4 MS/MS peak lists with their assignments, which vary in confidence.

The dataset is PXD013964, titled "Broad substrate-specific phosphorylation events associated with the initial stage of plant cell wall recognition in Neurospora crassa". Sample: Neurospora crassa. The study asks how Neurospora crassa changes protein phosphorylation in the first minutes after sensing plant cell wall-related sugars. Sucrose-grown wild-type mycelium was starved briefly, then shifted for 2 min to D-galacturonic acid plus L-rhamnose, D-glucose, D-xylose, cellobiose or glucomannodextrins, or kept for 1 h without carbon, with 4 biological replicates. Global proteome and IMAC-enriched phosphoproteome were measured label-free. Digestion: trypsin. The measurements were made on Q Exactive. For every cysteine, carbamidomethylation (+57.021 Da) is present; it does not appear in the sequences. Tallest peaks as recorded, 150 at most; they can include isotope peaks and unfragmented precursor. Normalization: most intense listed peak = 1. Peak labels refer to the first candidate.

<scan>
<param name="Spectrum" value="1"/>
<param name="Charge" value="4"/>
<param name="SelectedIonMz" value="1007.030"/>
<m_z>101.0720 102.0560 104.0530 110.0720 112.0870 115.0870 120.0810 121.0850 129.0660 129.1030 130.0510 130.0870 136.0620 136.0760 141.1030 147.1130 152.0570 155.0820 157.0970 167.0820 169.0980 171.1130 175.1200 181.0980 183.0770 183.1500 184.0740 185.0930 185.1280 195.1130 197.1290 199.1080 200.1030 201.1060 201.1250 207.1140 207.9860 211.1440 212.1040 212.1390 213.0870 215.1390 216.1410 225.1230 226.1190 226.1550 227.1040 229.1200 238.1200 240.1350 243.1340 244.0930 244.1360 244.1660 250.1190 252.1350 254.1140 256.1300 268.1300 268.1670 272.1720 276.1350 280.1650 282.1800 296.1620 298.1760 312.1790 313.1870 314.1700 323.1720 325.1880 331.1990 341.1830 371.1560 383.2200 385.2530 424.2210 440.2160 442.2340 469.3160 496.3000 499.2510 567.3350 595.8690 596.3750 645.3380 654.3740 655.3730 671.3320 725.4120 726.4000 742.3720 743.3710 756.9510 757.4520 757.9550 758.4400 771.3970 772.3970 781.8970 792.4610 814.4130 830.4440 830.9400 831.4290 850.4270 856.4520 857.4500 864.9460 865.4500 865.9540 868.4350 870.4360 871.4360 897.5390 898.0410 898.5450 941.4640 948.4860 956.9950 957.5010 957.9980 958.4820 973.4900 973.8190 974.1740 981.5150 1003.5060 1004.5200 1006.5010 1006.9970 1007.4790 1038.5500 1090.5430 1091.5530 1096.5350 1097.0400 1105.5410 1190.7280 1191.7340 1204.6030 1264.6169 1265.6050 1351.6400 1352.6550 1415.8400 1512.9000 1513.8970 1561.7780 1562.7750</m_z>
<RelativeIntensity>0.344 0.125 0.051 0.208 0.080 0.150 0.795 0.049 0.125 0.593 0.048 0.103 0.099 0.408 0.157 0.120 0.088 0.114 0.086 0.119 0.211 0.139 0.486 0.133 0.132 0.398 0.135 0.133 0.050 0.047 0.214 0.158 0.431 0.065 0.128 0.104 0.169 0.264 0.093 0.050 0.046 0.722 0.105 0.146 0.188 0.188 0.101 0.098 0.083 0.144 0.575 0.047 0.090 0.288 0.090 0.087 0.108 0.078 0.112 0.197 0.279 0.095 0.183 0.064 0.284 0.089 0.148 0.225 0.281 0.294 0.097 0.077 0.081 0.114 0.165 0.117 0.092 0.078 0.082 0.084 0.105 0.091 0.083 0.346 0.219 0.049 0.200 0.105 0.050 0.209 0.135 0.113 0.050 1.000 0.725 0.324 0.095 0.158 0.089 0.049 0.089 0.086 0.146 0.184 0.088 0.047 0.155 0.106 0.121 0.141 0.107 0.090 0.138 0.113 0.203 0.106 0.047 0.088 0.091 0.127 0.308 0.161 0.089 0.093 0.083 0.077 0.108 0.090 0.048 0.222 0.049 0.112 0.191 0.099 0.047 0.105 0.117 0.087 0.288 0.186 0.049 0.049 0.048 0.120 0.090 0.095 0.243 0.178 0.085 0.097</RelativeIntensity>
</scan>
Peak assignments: 175.1200 -> y1+ +R; 385.2530 -> y3+ +PL; 1190.7280 -> y10+; 595.8690 -> y10++; 1415.8400 -> y12+ +PQ; 1512.9000 -> y13+ +P; 756.9510 -> y13++; 792.4610 -> y14++ +A; 897.5390 -> y16++ +PL; 243.1340 -> b2+ +LE; 314.1700 -> b3+ +A; 771.3970 -> b7+; 868.4350 -> b8+ +P; 981.5150 -> b9+ +L; 1038.5500 -> b10+ +G; 1090.5430 -> b32+++; 225.1230 -> b2-H2O+; 296.1620 -> b3-H2O+; 850.4270 -> b8-H2O+; 1562.7750 -> b31-NH3++; 215.1390 -> a2+; 268.1670 -> int PLG; 282.1800 -> int PLA; 323.1720 -> int PPQ; 325.1880 -> int GPLG; 101.0720 -> imm(Q); 102.0560 -> imm(E); 112.0870 -> imm(R-NH3); 216.1410 -> a2+ isotope; 244.1360 -> b2+ isotope; 596.3750 -> y10++ isotope; 757.4520 -> y13++ isotope; 757.9550 -> y13++ 2nd isotope; 772.3970 -> b7+ isotope; 898.0410 -> y16++ isotope; 898.5450 -> y16++ 2nd isotope; 1191.7340 -> y10+ isotope; 1513.8970 -> y13+ isotope
Likeliest peptide: LEAVKDDPLGPLGAST[+79.9663]PTATDTPLAPPQPPLKEQLPLR at M+1 - 0.35; LEAVKDDPLGPLGAS[+79.9663]TPTATDTPLAPPQPPLKEQLPLR at M+1 - 0.20; LEAVKDDPLGPLGASTPTATDT[+79.9663]PLAPPQPPLKEQLPLR at M+1 - 0.15; LEAVKDDPLGPLGASTPT[+79.9663]ATDTPLAPPQPPLKEQLPLR at M+1 - 0.10; another sequence or form - 0.20
The peaks do not settle the modification site.

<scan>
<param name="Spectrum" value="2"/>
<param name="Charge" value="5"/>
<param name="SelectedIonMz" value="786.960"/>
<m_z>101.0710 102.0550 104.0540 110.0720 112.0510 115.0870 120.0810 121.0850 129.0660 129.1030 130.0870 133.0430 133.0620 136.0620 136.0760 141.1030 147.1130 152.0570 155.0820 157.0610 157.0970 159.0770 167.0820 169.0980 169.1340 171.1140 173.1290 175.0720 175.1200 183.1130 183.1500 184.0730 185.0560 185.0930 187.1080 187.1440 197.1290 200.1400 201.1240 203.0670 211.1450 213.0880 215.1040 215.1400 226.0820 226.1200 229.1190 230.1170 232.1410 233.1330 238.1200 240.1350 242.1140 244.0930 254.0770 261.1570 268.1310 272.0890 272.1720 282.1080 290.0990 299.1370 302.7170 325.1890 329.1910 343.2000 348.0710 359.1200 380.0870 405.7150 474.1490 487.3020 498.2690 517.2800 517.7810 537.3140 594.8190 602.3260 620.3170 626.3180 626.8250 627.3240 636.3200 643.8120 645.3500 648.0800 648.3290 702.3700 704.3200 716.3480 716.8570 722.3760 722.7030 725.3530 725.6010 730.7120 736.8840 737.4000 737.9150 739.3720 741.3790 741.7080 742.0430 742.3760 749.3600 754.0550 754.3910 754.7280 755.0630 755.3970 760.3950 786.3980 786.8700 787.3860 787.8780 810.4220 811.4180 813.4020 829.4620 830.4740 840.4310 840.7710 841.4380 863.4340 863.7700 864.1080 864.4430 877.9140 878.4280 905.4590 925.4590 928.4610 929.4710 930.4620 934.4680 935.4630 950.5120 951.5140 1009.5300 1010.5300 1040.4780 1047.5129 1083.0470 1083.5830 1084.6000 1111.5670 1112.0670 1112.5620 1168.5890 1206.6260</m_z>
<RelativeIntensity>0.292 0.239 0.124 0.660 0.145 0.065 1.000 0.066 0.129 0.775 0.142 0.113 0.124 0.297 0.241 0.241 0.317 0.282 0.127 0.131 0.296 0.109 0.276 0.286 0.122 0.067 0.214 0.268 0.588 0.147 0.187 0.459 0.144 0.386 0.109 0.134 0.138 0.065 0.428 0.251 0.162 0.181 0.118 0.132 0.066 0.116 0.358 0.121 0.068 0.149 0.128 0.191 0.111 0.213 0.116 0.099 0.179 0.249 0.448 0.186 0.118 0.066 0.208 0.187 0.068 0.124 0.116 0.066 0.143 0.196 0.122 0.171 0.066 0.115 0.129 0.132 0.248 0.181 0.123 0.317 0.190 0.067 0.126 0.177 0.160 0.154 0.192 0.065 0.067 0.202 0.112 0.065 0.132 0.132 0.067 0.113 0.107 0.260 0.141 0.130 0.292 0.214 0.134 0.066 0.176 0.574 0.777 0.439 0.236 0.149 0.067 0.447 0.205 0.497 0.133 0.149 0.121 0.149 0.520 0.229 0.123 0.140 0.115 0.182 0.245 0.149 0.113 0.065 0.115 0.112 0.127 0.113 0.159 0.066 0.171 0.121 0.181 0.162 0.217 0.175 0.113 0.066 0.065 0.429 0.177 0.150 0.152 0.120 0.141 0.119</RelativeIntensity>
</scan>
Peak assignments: 175.1200 -> y1+ +R; 487.3020 -> y4+ +NVV; 602.3260 -> y5+ +D; 739.3720 -> y6+ +H; 810.4220 -> y7+ +A; 405.7150 -> y7++; 925.4590 -> y8+ +D; 1040.4780 -> y9+ +D; 1168.5890 -> y10+ +K; 620.3170 -> y11++ +A; 749.3600 -> y13++ +EE; 813.4020 -> y14++ +K; 877.9140 -> y15++ +E; 934.4680 -> y16++ +L; 1083.0470 -> y19++ +PSL; 722.3760 -> y19+++; 1111.5670 -> y20++ +G; 741.3790 -> y20+++; 840.4310 -> y23+++ +PSL; 203.0670 -> b2+ +DS; 290.0990 -> b3+ +S; 185.0560 -> b2-H2O+; 272.0890 -> b3-H2O+; 359.1200 -> b4-H2O+; 474.1490 -> b5-H2O+; 175.0720 -> a2+; 242.1140 -> int GPS; 380.0870 -> int S[+79.9663]PD; 101.0710 -> imm(Q); 102.0550 -> imm(E); 110.0720 -> imm(H); 741.7080 -> y20+++ isotope; 742.0430 -> y20+++ 2nd isotope; 742.3760 -> y20+++ 3rd isotope; 811.4180 -> y7+ isotope; 840.7710 -> y23+++ isotope; 1112.0670 -> y20++ isotope; 1112.5620 -> y20++ 2nd isotope
Likeliest peptide: DSSSDLDQPS[+79.9663]PDSPSLGPSLLEKEEAKDDAHDNVVR at M+1 - 0.45; DSSSDLDQPSPDS[+79.9663]PSLGPSLLEKEEAKDDAHDNVVR at M+1 - 0.30; DSSS[+79.9663]DLDQPSPDSPSLGPSLLEKEEAKDDAHDNVVR at M+1 - 0.05; DSSSDLDQPSPDSPS[+79.9663]LGPSLLEKEEAKDDAHDNVVR at M+1 - 0.05; another sequence or form - 0.15
The peaks do not settle the modification site.

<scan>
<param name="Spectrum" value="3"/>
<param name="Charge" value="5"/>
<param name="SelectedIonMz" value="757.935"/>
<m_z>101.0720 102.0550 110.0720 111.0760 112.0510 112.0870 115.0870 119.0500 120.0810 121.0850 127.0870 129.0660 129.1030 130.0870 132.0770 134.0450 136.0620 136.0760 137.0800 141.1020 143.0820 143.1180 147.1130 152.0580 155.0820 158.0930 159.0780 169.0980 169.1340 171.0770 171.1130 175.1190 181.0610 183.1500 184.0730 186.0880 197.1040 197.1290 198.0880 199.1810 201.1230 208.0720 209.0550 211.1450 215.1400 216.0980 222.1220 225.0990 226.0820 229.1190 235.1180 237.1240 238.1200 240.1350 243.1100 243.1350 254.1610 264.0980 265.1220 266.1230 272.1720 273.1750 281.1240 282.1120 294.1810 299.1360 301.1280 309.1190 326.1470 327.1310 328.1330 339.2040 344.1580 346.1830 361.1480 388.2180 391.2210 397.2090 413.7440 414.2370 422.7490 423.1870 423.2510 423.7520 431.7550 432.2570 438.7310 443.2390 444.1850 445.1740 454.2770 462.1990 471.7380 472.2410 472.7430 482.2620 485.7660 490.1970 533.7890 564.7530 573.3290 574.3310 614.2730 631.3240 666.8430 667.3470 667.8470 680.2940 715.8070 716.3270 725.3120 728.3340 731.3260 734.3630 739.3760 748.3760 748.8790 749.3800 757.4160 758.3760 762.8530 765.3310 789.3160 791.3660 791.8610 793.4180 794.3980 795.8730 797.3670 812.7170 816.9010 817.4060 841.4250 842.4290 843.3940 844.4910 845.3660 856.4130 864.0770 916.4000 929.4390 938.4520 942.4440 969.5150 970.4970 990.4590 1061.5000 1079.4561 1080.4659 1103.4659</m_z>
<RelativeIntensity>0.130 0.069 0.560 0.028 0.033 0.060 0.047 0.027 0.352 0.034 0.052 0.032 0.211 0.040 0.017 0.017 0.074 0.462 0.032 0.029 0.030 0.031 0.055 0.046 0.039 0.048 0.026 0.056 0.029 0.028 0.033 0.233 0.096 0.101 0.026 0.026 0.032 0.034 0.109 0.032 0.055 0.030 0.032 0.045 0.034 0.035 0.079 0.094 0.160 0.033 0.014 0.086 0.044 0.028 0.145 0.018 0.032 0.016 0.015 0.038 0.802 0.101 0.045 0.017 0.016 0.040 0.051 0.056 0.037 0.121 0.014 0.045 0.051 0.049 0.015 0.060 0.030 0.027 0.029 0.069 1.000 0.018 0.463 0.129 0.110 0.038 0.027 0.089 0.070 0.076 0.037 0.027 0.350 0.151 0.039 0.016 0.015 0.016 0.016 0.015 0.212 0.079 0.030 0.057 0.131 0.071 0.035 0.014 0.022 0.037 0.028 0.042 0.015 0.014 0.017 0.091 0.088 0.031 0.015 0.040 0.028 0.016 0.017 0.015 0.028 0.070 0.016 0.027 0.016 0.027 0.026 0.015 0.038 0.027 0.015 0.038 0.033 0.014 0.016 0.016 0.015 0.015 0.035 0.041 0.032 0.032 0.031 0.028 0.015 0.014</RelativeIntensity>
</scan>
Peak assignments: 175.1190 -> y1+ +R; 272.1720 -> y2+ +P; 471.7380 -> y7++; 797.3670 -> y14++; 243.1100 -> b2+ +QN; 344.1580 -> b3+ +T; 158.0930 -> y1-NH3+; 254.1610 -> y2-H2O+; 454.2770 -> y4-H3PO4+; 844.4910 -> y7-H3PO4+; 422.7490 -> y7-H3PO4++; 631.3240 -> y12-H3PO4++; 666.8430 -> y13-H3PO4++; 748.3760 -> y14-H3PO4++; 816.9010 -> y15-H3PO4++; 225.0990 -> b2-H2O+; 226.0820 -> b2-NH3+; 326.1470 -> b3-H2O+; 327.1310 -> b3-NH3+; 490.1970 -> b4-NH3+; 916.4000 -> b8-H2O+; 1079.4561 -> b9-H2O+; 765.3310 -> b13-H2O++; 101.0720 -> a1+; 159.0780 -> int AS; 186.0880 -> int NA; 198.0880 -> int NT-H2O; 216.0980 -> int NT; 235.1180 -> int PH; 266.1230 -> int HQ; 301.1280 -> int YH; 391.2210 -> int PHR; 110.0720 -> imm(H); 112.0870 -> imm(R-NH3); 136.0760 -> imm(Y); 111.0760 -> imm(H) isotope; 137.0800 -> imm(Y) isotope; 273.1750 -> y2+ isotope; 328.1330 -> b3-NH3+ isotope; 423.2510 -> y7-H3PO4++ isotope; 423.7520 -> y7-H3PO4++ 2nd isotope; 472.2410 -> y7++ isotope; 472.7430 -> y7++ 2nd isotope; 667.3470 -> y13-H3PO4++ isotope; 667.8470 -> y13-H3PO4++ 2nd isotope; 748.8790 -> y14-H3PO4++ isotope; 749.3800 -> y14-H3PO4++ 2nd isotope; 817.4060 -> y15-H3PO4++ isotope; 1080.4659 -> b9-H2O+ isotope
Likeliest peptide: QNTYNQNAYHQNAYTQNHYASGSADPHRLS[+79.9663]PR at M+2 - 0.90

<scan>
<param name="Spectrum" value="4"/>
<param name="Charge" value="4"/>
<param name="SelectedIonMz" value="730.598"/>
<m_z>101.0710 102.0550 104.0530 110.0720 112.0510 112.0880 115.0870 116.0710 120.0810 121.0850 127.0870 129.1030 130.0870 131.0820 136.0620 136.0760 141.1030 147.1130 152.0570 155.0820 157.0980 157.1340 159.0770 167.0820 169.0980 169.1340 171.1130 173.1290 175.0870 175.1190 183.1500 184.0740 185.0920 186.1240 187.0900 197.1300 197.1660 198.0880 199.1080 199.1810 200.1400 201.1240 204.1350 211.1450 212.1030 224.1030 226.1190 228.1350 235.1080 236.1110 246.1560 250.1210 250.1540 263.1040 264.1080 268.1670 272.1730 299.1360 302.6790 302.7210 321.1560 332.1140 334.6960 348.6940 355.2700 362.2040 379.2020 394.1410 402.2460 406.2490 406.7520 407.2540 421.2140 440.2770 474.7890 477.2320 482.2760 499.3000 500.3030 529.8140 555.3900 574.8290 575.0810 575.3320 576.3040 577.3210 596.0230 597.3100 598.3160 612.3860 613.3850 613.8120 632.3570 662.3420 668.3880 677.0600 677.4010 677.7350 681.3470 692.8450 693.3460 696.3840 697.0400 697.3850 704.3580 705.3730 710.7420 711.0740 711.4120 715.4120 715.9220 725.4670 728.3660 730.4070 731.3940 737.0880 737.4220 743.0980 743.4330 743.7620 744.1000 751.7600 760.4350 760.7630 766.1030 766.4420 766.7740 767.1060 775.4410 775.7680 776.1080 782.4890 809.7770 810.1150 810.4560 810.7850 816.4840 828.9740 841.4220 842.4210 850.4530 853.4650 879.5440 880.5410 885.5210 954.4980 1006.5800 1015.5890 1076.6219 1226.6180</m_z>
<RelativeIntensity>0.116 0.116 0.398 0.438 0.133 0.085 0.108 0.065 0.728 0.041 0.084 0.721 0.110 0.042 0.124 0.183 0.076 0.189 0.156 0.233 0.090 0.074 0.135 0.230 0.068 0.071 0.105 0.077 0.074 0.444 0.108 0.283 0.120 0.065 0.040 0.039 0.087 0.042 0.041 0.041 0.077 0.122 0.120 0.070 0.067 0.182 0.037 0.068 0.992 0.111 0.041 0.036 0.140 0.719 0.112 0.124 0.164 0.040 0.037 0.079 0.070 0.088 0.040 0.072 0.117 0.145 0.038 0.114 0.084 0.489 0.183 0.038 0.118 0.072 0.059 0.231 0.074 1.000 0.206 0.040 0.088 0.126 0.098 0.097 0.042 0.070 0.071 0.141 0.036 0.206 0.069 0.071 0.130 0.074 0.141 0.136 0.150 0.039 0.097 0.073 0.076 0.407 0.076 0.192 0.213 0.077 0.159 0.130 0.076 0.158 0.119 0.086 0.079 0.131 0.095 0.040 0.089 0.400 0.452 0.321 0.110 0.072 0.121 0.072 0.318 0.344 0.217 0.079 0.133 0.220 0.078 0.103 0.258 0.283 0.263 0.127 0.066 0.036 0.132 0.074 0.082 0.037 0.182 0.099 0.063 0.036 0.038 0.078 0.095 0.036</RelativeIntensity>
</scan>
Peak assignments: 147.1130 -> y1+ +K; 204.1350 -> y2+ +G; 362.2040 -> y4+ +GT; 477.2320 -> y5+ +N[+0.9840]; 576.3040 -> y6+ +V; 704.3580 -> y8+ +GA; 841.4220 -> y9+ +H; 421.2140 -> y9++; 954.4980 -> y10+ +I; 1226.6180 -> b12+; 613.8120 -> b12++; 692.8450 -> b14++ +SA; 728.3660 -> b15++ +A; 129.1030 -> y1-H2O+; 130.0870 -> y1-NH3+; 186.1240 -> y2-H2O+; 597.3100 -> b5-H2O+; 696.3840 -> b6-H2O+; 348.6940 -> b6-H2O++; 850.4530 -> b8-H2O+; 102.0550 -> imm(E); 110.0720 -> imm(H); 112.0880 -> imm(R-NH3); 598.3160 -> b5-H2O+ isotope; 693.3460 -> b14++ isotope; 697.3850 -> b6-H2O+ isotope; 842.4210 -> y9+ isotope
Likeliest peptide: KRENSVPGPSSSSAAS[+79.9663]ASGGAIHGAVN[+0.9840]GTGK - 0.80; another sequence or form - 0.20